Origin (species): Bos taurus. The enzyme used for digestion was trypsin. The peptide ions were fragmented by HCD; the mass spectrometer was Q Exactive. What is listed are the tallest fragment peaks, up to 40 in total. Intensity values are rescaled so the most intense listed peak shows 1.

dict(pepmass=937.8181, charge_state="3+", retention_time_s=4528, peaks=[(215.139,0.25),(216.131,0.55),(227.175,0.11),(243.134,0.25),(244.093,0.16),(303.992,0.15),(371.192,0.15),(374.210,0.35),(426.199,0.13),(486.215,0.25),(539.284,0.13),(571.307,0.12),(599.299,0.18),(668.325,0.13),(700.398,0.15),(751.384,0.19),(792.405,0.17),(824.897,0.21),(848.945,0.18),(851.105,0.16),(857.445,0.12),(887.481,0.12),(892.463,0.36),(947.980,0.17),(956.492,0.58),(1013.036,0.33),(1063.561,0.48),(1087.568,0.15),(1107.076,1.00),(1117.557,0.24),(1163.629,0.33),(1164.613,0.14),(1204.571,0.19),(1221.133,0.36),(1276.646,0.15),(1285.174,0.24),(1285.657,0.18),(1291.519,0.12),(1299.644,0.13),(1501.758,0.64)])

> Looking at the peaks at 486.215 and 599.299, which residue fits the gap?
gap=113.084; residue=leucine or isoleucine (L/I); residue mass=113.084

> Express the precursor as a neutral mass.
2810.432 Da, i.e. (m/z − 1.00728) × 3.

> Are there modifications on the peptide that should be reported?
No, none.

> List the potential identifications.
LEQDLSTIQSIQRPDAEGAAELGLEK
Estimated probability: 99%

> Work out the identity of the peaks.
887.481 (y9), 1087.568 (y11), 1299.644 (y13), 792.405 (y15++), 848.945 (y16++), 892.463 (y17++), 956.492 (y18++), 1013.036 (y19++), 1063.561 (y20++), 1107.076 (y21++), 1163.629 (y22++), 1221.133 (y23++), 1285.174 (y24++), 243.134 (b2), 371.192 (b3), 486.215 (b4), 599.299 (b5), 947.980 (y18-NH3++), 1276.646 (y24-NH3++), 668.325 (b6-H2O), 215.139 (a2), 571.307 (a5), 244.093 (internal-QD)

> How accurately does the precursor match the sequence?
Taking 937.8172 as the calculated m/z, the error equals +1.0 ppm.

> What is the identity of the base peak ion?
At m/z 1107.076: y21++, corresponding to the last 21 residues (STIQSIQRPDAEGAAELGLEK), charge 2+.

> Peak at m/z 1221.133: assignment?
At m/z 1221.133: y23++, corresponding to the last 23 residues (DLSTIQSIQRPDAEGAAELGLEK), charge 2+.

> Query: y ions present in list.
y9, y11, y13, y15, y16, y17, y18, y19, y20, y21, y22, y23 and y24.